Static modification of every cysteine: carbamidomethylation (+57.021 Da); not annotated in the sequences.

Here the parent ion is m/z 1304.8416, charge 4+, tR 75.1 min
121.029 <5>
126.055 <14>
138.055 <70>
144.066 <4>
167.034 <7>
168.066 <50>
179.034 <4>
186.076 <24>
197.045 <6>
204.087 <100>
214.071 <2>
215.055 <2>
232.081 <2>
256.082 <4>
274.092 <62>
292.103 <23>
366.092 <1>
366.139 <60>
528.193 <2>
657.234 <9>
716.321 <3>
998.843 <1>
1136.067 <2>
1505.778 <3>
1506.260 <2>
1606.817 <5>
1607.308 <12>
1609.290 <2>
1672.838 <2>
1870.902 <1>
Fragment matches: no ion series assigned
Leading candidate: not identified
Precursor neutral mass: 5215.337 Da

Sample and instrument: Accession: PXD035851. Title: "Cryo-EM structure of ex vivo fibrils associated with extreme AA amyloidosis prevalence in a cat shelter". The biological material was derived from Felis catus. AA amyloid fibrils were extracted post-mortem from the kidney of a domestic short hair cat that died of renal failure in a shelter with high AA amyloidosis prevalence. The fibril extract was analysed by cryo-EM for structure and by LC-MS/MS to identify the fibril protein (serum amyloid A). There is a single proteomics run and no comparison groups. Sample details: strain: domestic short hair; material: kidney; health: AA amyloidosis with renal failure; setting: animal shelter. Enzyme: trypsin. Instrument: Q Exactive, HCD.